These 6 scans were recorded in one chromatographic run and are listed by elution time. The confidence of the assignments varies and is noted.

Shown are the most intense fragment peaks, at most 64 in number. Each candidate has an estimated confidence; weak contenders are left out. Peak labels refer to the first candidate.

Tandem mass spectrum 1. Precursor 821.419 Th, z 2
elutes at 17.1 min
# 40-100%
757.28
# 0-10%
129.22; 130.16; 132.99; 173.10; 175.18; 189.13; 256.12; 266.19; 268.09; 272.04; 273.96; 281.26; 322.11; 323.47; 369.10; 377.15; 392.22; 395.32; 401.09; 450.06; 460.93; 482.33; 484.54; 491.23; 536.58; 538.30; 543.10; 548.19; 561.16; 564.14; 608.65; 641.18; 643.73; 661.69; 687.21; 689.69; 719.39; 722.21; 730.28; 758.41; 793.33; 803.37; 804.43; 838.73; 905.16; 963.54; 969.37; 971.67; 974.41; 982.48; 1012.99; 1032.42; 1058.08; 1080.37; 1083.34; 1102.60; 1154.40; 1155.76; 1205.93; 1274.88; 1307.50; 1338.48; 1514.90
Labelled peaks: 175.18 -> y1 +R, 561.16 -> y4 +EEQ, 757.28 -> y6 +VP, 543.10 -> y4-H2O, 641.18 -> y5-NH3, 1338.48 -> y11-H2O, 758.41 -> y6 13C
Putative peptide: ERFPLNQVPEEQR [likely, 70%]

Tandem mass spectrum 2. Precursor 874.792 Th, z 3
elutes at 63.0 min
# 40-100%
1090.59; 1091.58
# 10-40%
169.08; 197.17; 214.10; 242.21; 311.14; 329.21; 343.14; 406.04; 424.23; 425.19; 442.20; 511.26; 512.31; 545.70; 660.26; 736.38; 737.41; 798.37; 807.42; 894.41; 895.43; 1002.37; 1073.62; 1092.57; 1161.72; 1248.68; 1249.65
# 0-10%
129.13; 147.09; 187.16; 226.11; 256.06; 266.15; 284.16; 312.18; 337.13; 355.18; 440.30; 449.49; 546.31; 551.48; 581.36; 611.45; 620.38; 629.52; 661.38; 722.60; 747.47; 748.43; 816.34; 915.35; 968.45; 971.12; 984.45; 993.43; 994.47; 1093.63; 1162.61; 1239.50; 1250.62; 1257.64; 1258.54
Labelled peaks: 147.09 -> y1 +K, 343.14 -> y3 +PV, 511.26 -> y5 +PA, 256.06 -> y5^2, 736.38 -> y7 +PQ, 807.42 -> y8 +A, 894.41 -> y9 +S, 993.43 -> y10 +V, 1090.59 -> y11 +P, 545.70 -> y11^2, 1161.72 -> y12 +A, 581.36 -> y12^2, 1248.68 -> y13 +S, 242.21 -> b2 +QI, 329.21 -> b3 +S, 442.20 -> b4 +I, 915.35 -> b9, 129.13 -> y1-H2O, 311.14 -> b3-H2O, 424.23 -> b4-H2O, 968.45 -> b10-H2O, 1257.64 -> b13-H2O, 214.10 -> a2, 512.31 -> y5 13C, 737.41 -> y7 13C, 895.43 -> y9 13C, 994.47 -> y10 13C, 1091.58 -> y11 13C, 1162.61 -> y12 13C, 1249.65 -> y13 13C
Putative peptide: QISIPTSTSADSSVSAPVSAPQPAPVK [confident, 99%]
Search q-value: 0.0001
Order taken from the database: Q1-I2, P5-S9, A10-V14, P21-Q22, P23-A24, P25-V26

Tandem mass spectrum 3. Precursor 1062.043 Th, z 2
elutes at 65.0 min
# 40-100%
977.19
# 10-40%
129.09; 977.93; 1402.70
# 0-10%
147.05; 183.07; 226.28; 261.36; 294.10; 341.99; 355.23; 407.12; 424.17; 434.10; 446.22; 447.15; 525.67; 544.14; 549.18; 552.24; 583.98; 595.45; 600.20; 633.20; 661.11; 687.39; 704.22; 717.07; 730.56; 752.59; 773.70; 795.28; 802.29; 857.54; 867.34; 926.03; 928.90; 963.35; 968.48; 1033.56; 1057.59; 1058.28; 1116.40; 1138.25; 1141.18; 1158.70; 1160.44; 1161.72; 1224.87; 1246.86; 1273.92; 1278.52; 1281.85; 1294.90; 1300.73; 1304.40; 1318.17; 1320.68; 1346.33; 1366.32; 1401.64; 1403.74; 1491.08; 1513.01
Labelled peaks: 147.05 -> y1 +K, 447.15 -> y4 +GEN, 633.20 -> y5 +W, 1033.56 -> y9, 1401.64 -> y13, 977.19 -> y18^2, 129.09 -> y1-H2O, 704.22 -> b7-H2O, 802.29 -> b8-NH3
Putative peptide: VAPPTQQPSALGTELWGENK [probable, 90%]
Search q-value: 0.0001
Protein match: BAT2 N-terminal domain-containing protein (XELAEV_18025442mg, A0A974HLV1)
Order taken from the database: V1-A2, P3-Q7, P8-L11, G12-L15, G17-N19

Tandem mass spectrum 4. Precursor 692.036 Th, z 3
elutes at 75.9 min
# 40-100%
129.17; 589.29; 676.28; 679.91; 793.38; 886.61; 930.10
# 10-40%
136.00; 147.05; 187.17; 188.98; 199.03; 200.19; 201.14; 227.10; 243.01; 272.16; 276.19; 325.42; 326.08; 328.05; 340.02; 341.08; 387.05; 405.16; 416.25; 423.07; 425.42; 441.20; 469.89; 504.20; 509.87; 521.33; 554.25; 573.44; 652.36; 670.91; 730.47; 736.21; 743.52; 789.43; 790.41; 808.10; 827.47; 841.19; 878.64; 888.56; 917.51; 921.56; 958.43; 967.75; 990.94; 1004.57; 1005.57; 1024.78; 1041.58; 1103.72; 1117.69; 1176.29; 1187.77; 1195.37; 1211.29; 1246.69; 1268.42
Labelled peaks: 147.05 -> y1 +K, 276.19 -> y2 +E, 405.16 -> y3 +E, 589.29 -> y5 +AL, 676.28 -> y6 +S, 789.43 -> y7 +L, 917.51 -> y8 +Q, 1004.57 -> y9 +S, 1117.69 -> y10 +I, 1246.69 -> y11 +E, 743.52 -> b13^2, 129.17 -> y1-H2O, 199.03 -> b2-H2O, 328.05 -> b3-H2O, 441.20 -> b4-H2O, 554.25 -> b5-H2O, 188.98 -> a2, 1005.57 -> y9 13C
Putative peptide: ESELLQKEISQLSALEEK [confident, 99%]
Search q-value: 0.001
Order taken from the database: E1-K7, A14-L15

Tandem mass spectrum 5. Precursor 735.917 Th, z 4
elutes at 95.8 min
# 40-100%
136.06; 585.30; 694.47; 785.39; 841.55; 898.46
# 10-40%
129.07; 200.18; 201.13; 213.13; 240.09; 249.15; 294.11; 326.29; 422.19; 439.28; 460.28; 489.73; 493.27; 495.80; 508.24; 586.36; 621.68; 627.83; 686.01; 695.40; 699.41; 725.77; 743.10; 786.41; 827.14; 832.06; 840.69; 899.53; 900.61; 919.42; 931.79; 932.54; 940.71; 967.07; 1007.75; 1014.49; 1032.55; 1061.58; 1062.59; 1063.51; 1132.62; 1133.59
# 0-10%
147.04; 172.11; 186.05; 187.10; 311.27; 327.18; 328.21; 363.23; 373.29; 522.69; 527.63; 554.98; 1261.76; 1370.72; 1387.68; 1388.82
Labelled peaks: 147.04 -> y1 +K, 373.29 -> y3 +II, 585.30 -> y5 +PD, 785.39 -> y7 +SI, 898.46 -> y8 +L, 1061.58 -> y9 +Y, 1132.62 -> y10 +A, 919.42 -> b8, 460.28 -> b8^2, 1032.55 -> b9 +I, 1387.68 -> b13, 694.47 -> b13^2, 743.10 -> b14^2 +P, 495.80 -> b14^3, 940.71 -> b18^2, 240.09 -> b2-NH3, 311.27 -> b3-NH3, 1014.49 -> b9-H2O, 1370.72 -> b13-NH3, 832.06 -> b16-H2O^2, 129.07 -> y1-H2O or b2^2, 136.06 -> imm Y, 586.36 -> y5 13C, 786.41 -> y7 13C, 899.53 -> y8 13C, 1133.59 -> y10 13C
Putative peptide: QKADEAYLIGKGLPPVQAYLSIPDIIK [confident, 99%]
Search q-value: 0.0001
Protein match: Pyruvate carboxylase (pc.L, A0A974D4L2)
Order taken from the database: Q1-L8, G10-L13, P15-Q17, S21-I22, P23-D24

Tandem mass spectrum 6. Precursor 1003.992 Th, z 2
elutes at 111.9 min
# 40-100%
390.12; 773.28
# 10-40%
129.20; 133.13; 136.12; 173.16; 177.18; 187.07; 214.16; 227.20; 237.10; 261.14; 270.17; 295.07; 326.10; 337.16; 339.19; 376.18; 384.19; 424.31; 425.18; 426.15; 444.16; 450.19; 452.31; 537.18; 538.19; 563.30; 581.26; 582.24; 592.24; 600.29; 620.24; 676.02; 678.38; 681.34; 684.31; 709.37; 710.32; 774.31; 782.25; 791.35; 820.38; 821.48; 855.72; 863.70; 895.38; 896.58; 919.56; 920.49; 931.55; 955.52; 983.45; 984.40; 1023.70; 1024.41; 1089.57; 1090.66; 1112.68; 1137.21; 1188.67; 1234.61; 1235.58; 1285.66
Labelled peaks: 237.10 -> y2 +M[+15.9949]A, 384.19 -> y3 +F, 676.02 -> y5 +YE, 773.28 -> y6 +P, 983.45 -> y8 +PI, 1112.68 -> y9 +E, 444.16 -> b5, 782.25 -> b8 +PQL, 895.38 -> b9 +L, 1024.41 -> b10 +E, 1234.61 -> b12 +PI, 136.12 -> imm Y, 774.31 -> y6 13C, 1235.58 -> b12 13C
Putative peptide: TGGVEPQLLEPIPYEFM[+15.9949]A [probable, 90%]
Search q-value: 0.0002
Order taken from the database: T1-E5, P6-L8, P11-I12, Y14-E15, M17-A18

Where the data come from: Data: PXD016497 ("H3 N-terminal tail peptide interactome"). Sample origin: Xenopus laevis. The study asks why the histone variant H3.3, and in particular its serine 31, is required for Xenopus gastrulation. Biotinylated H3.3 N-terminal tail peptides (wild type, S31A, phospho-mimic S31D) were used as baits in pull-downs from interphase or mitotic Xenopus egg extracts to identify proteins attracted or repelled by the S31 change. Experimental condition: material: egg extract; extract: biotinylated H3.3 N-terminal tail peptide pull-down, streptavidin beads. Enzyme: trypsin. Tandem mass spectra were obtained on Orbitrap Fusion by means of HCD fragmentation. Expect fragment mass errors of up to 0.5 m/z.